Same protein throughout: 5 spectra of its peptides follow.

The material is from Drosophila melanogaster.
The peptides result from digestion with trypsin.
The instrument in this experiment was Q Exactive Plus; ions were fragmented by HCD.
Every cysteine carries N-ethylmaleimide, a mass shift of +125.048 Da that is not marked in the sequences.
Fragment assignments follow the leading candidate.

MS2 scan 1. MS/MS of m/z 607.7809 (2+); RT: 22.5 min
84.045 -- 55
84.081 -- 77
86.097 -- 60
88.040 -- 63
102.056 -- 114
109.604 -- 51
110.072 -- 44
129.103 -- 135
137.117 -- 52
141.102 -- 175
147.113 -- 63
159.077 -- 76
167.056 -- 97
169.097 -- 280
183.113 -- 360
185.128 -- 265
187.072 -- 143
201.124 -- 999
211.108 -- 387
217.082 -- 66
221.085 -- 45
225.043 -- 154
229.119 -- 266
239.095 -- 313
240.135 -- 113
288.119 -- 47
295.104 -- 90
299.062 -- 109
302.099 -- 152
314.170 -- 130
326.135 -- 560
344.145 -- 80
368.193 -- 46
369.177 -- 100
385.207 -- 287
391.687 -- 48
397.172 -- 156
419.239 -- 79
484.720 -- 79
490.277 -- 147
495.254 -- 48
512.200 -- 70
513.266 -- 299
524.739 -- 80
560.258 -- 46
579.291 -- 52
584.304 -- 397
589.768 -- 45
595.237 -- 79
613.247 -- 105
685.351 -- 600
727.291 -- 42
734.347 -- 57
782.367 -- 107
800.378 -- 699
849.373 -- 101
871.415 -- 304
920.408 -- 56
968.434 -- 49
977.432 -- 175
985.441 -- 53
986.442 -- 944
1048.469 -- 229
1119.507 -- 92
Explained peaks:
185.128 → y1 +R[Label:13C(6)15N(4)]
314.170 → y2 +E
385.207 → y3 +A
513.266 → y4 +Q
584.304 → y5 +A
685.351 → y6 +T
800.378 → y7 +D
871.415 → y8 +A
986.442 → y9 +D
229.119 → b2 +EV
344.145 → b3 +D
495.254 → y4-H2O
782.367 → y7-H2O
391.687 → y7-H2O^2
968.434 → y9-H2O
484.720 → y9-H2O^2
211.108 → b2-H2O
326.135 → b3-H2O
397.172 → b4-H2O
512.200 → b5-H2O
613.247 → b6-H2O
102.056 → a1
201.124 → a2
159.077 → DA-CO internal
187.072 → DA internal
217.082 → DT internal
288.119 → ADT internal
302.099 → DAD internal
84.045 → imm(E-H2O)
88.040 → imm(D)
Possible identities:
* EVDADTAQAER[Label:13C(6)15N(4)], 0.99

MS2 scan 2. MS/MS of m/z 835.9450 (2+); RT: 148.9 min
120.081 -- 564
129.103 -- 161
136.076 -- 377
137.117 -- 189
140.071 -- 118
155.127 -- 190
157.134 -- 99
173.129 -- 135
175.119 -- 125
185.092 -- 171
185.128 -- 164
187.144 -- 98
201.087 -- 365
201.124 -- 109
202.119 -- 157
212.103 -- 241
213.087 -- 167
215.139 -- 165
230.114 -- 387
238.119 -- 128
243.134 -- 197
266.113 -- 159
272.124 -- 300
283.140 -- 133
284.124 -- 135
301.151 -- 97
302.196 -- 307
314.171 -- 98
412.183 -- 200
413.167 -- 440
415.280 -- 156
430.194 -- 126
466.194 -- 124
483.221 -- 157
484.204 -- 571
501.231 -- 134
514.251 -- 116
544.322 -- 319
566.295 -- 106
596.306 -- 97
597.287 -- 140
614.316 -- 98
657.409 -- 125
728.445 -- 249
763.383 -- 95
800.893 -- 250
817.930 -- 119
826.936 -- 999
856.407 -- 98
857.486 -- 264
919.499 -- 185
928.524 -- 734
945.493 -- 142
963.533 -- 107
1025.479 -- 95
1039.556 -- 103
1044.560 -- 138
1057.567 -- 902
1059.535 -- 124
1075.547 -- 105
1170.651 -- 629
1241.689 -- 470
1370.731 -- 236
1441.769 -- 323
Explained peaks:
155.127 → y1 +K[Label:13C(6)15N(2)]
302.196 → y2 +F
415.280 → y3 +I
544.322 → y4 +E
657.409 → y5 +I
728.445 → y6 +A
857.486 → y7 +E
928.524 → y8 +A
1057.567 → y9 +E
1170.651 → y10 +L
1241.689 → y11 +A
1370.731 → y12 +E
1441.769 → y13 +A
230.114 → b2 +QT
301.151 → b3 +A
430.194 → b4 +E
501.231 → b5 +A
614.316 → b6 +L
137.117 → y1-H2O
1039.556 → y9-H2O
212.103 → b2-H2O
213.087 → b2-NH3
283.140 → b3-H2O
284.124 → b3-NH3
412.183 → b4-H2O
413.167 → b4-NH3
483.221 → b5-H2O
484.204 → b5-NH3
596.306 → b6-H2O
597.287 → b6-NH3
202.119 → a2
826.936 → parent-H2O^2
157.134 → AL-CO internal
185.128 → AL internal
201.087 → AE internal
215.139 → LE-CO internal
243.134 → LE internal
272.124 → AEA internal
314.171 → EAL internal
120.081 → imm(F)
Possible identities:
* QTAEALEAEAIEIFK[Label:13C(6)15N(2)], 0.99

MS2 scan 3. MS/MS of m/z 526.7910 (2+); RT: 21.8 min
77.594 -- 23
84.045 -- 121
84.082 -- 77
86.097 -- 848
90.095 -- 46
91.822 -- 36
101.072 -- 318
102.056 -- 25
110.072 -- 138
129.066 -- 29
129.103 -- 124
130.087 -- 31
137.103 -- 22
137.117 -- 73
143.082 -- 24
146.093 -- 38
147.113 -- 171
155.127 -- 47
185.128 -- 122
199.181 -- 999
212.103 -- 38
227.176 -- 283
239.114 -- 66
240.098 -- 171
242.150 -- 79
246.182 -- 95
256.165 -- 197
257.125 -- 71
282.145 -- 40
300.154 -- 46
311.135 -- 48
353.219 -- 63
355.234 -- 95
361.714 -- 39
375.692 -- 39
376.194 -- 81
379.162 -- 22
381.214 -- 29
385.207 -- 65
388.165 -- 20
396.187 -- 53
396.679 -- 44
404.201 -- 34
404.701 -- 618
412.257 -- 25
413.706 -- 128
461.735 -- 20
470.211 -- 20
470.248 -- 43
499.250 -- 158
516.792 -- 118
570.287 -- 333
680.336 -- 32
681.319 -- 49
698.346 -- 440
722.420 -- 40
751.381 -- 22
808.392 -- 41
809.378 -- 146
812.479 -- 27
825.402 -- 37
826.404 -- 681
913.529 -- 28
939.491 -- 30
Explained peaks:
185.128 → y1 +R[Label:13C(6)15N(4)]
256.165 → y2 +A
385.207 → y3 +E
499.250 → y4 +N
570.287 → y5 +A
698.346 → y6 +Q
826.404 → y7 +Q
413.706 → y7^2
939.491 → y8 +I
470.248 → y8^2
227.176 → b2 +LI
355.234 → b3 +Q
680.336 → y6-H2O
681.319 → y6-NH3
808.392 → y7-H2O
809.378 → y7-NH3
404.701 → y7-H2O^2
461.735 → y8-NH3^2
199.181 → a2
242.150 → IQ internal
257.125 → QQ internal
84.045 → imm(E-H2O)
86.097 → imm(L/I)
101.072 → imm(Q)
102.056 → imm(E)
Possible identities:
* LIQQANEAR[Label:13C(6)15N(4)], 0.99

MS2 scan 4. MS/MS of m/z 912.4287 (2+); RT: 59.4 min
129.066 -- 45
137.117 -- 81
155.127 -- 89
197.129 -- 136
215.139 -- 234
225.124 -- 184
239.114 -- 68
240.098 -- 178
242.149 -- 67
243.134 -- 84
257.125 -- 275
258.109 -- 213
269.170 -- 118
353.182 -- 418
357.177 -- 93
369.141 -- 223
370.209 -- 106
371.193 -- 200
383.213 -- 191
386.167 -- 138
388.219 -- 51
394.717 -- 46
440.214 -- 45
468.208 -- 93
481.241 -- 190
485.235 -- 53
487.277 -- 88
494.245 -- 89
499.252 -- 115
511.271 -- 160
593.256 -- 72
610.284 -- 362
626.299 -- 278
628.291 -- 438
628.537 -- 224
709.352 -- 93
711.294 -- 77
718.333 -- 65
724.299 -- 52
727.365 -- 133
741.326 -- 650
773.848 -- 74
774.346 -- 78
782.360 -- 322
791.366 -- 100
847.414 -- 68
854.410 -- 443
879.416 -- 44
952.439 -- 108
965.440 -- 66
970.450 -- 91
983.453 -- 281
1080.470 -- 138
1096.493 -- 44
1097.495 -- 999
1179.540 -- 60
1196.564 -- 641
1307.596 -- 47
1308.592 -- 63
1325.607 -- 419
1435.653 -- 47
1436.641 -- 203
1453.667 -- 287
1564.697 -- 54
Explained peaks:
155.127 → y1 +K[Label:13C(6)15N(2)]
269.170 → y2 +N
383.213 → y3 +N
511.271 → y4 +Q
626.299 → y5 +D
741.326 → y6 +D
854.410 → y7 +I
983.453 → y8 +E
1097.495 → y9 +N
1196.564 → y10 +V
1325.607 → y11 +E
1453.667 → y12 +Q
791.366 → y13^2 +Q
243.134 → b2 +EI
371.193 → b3 +Q
499.252 → b4 +Q
628.291 → b5 +E
727.365 → b6 +V
970.450 → b8 +NE
137.117 → y1-H2O
494.245 → y4-NH3
724.299 → y6-NH3
965.440 → y8-H2O
1080.470 → y9-NH3
1179.540 → y10-NH3
1307.596 → y11-H2O
1308.592 → y11-NH3
1435.653 → y12-H2O
1436.641 → y12-NH3
718.333 → y12-H2O^2
1564.697 → y13-NH3
782.360 → y13-H2O^2
225.124 → b2-H2O
353.182 → b3-H2O
481.241 → b4-H2O
610.284 → b5-H2O
709.352 → b6-H2O
952.439 → b8-H2O
215.139 → a2
240.098 → QE-H2O internal
242.149 → IQ internal
257.125 → QQ internal
258.109 → QE internal
357.177 → QEV internal
370.209 → IQQ internal
386.167 → QQE internal
485.235 → QQEV internal
Possible identities:
* EIQQEVNEIDDQNNK[Label:13C(6)15N(2)], 0.99

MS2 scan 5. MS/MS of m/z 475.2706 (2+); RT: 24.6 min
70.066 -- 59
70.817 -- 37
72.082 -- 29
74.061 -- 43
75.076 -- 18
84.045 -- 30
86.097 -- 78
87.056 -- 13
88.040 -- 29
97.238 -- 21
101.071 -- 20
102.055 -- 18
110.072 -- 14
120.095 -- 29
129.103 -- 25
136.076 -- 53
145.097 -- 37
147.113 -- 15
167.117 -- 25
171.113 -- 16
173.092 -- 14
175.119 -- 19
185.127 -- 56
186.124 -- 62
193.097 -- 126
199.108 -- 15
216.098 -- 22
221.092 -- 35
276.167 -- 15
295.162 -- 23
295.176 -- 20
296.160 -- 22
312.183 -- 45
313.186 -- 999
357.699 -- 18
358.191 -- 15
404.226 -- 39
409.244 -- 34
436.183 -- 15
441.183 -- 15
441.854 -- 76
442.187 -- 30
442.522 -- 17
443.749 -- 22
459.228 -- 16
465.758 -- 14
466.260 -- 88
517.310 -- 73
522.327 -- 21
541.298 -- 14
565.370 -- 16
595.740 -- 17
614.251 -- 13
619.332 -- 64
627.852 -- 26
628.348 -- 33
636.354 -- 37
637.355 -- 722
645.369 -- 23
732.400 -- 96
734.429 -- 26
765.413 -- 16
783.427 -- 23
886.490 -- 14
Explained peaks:
185.127 → y1 +R[Label:13C(6)15N(4)]
313.186 → y2 +Q
541.298 → y4 +LD
783.427 → y6 +LE
409.244 → b3 +R[Label:13C(6)15N(4)]LE
522.327 → b4 +L
637.355 → b5 +D
765.413 → b6 +Q
167.117 → y1-H2O
295.176 → y2-H2O
296.160 → y2-NH3
466.260 → parent-H2O^2
84.045 → imm(E-H2O)
86.097 → imm(L/I)
88.040 → imm(D)
101.071 → imm(Q)
102.055 → imm(E)
Possible identities:
* R[Label:13C(6)15N(4)]LELDQR[Label:13C(6)15N(4)], 0.95

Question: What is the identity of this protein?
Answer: Glucosidase 2 subunit beta (GCS2beta, Q9VJD1).

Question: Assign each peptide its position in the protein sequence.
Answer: RLELDQR (173-179), QTAEALEAEAIEIFK (195-209), EVDADTAQAER (214-224), LIQQANEAR (387-395), EIQQEVNEIDDQNNK (407-421).

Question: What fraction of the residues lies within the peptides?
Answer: A total of 57 of 548 residues (10%).